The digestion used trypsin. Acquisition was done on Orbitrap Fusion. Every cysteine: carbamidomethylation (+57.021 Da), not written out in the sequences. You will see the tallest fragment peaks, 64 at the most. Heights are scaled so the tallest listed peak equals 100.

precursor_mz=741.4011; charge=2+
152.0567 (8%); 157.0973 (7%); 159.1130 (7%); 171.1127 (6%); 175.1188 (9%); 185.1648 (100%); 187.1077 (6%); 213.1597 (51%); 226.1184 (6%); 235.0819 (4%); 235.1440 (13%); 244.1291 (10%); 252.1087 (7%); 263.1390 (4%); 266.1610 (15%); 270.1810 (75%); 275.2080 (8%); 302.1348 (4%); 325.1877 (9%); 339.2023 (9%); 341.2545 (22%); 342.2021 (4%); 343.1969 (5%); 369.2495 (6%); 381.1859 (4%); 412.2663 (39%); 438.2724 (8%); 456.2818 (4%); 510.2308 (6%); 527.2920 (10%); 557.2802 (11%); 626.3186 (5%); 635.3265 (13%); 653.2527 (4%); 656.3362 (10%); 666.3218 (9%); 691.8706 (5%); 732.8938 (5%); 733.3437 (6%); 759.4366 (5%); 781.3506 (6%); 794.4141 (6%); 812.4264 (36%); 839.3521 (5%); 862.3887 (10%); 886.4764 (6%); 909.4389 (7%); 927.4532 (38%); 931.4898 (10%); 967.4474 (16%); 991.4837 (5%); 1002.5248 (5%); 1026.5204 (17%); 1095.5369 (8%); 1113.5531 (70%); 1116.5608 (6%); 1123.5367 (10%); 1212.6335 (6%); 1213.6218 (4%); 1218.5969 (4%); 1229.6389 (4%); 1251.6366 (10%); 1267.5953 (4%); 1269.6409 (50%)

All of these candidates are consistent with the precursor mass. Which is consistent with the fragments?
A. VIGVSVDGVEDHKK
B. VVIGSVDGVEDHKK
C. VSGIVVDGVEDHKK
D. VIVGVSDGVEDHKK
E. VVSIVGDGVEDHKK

The answer is A, VIGVSVDGVEDHKK.

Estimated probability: 99%
Peak labels: 157.0973 is internal GV, 159.1130 is internal VS-CO, 171.1127 is internal IG, 185.1648 is a2, 187.1077 is internal VS, 213.1597 is b2, 226.1184 is internal GVS-H2O, 244.1291 is internal GVS, 266.1610 is internal HK, 270.1810 is b3, 275.2080 is y2, 302.1348 is internal SVD, 341.2545 is a4, 343.1969 is internal GVSV, 369.2495 is b4, 381.1859 is internal DHK, 412.2663 is y3, 438.2724 is b5-H2O, 456.2818 is b5, 510.2308 is internal EDHK, 527.2920 is y4, 557.2802 is y10^2+, 626.3186 is y12-H2O^2+, 635.3265 is y12^2+, 656.3362 is y5, 691.8706 is y13^2+, 732.8938 is p-NH3^2+, 794.4141 is y7-H2O, 812.4264 is y7, 909.4389 is y8-H2O, 927.4532 is y8, 1026.5204 is y9, 1095.5369 is y10-H2O, 1113.5531 is y10, 1251.6366 is y12-H2O, 1269.6409 is y12
Likely interfering peptide: VYDTAGDAGTAAAVAK, charge 2, m/z 740.87; its peaks: 263.1390 is b2, 759.4366 is y9, 931.4898 is y11, 1002.5248 is y12, 1218.5969 is y14